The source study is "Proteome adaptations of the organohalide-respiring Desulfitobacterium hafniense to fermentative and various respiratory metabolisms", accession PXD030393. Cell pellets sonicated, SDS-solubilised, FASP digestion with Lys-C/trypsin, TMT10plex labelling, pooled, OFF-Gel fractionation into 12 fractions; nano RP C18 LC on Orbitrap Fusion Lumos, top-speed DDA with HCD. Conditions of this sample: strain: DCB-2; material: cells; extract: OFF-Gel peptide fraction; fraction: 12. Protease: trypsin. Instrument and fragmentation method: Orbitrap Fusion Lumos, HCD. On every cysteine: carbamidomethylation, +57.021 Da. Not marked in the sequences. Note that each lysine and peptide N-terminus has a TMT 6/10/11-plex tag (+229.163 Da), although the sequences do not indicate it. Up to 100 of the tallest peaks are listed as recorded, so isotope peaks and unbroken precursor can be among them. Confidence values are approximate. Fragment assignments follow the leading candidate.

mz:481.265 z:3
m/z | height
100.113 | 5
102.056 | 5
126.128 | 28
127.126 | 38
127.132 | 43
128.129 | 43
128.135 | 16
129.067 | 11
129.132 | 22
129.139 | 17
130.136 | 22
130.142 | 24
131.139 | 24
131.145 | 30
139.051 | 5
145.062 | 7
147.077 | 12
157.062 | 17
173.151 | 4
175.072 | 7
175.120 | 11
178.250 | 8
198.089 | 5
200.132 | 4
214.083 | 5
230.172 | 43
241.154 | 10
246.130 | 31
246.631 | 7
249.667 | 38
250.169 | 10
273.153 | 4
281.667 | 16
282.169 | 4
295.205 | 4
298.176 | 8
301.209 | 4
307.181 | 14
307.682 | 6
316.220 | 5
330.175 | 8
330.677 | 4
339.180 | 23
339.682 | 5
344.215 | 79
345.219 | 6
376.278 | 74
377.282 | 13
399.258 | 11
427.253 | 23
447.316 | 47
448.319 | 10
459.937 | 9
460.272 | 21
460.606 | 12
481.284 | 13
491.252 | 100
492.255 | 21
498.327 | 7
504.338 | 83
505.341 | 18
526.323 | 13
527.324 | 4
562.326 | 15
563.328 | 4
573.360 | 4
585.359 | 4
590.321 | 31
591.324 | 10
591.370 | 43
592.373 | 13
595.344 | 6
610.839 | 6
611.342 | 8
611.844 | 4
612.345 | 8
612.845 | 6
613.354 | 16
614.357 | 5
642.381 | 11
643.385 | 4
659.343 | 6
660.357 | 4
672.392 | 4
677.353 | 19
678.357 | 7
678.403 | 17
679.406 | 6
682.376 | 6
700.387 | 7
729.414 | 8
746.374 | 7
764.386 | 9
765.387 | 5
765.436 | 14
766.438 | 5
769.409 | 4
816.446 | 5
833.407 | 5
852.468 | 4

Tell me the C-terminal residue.
Lysine [K].

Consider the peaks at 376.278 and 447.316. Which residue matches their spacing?
A gap of 71.038 fits alanine (A), residue mass 71.037.

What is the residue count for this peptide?
The peptide is 10 residues long.

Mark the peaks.
126.13 → reporter
127.13 → reporter
127.13 → reporter
128.13 → reporter
128.14 → reporter
129.07 → int(GA)
129.13 → reporter
129.14 → reporter
130.14 → reporter
130.14 → reporter
131.14 → reporter
131.15 → reporter
145.06 → int(SG)
147.08 → int(SS-CO)
157.06 → int(SS-H2O)
175.07 → int(SS)
230.17 → cleaved tag
316.22 → a1
344.22 → b1
345.22 → b1 iso1
376.28 → y1
377.28 → y1 iso1
427.25 → b2-CH4SO
447.32 → y2
448.32 → y2 iso1
491.25 → b2
492.26 → b2 iso1
504.34 → y3
505.34 → y3 iso1
526.32 → b3-CH4SO
527.32 → b3-CH4SO iso1
562.33 → a3
563.33 → a3 iso1
573.36 → y4-H2O
590.32 → b3
591.32 → b3 iso1
591.37 → y4
592.37 → y4 iso1
613.35 → b4-CH4SO
614.36 → b4-CH4SO iso1
659.34 → b4-H2O
677.35 → b4
678.36 → b4 iso1
678.40 → y5
679.41 → y5 iso1
700.39 → b5-CH4SO
746.37 → b5-H2O
764.39 → b5
765.39 → b5 iso1
765.44 → y6
766.44 → y6 iso1
833.41 → b6-H2O
852.47 → y7

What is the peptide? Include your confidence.
NM[Oxidation]VSSSSGAK (99%)

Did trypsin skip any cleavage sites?
Zero.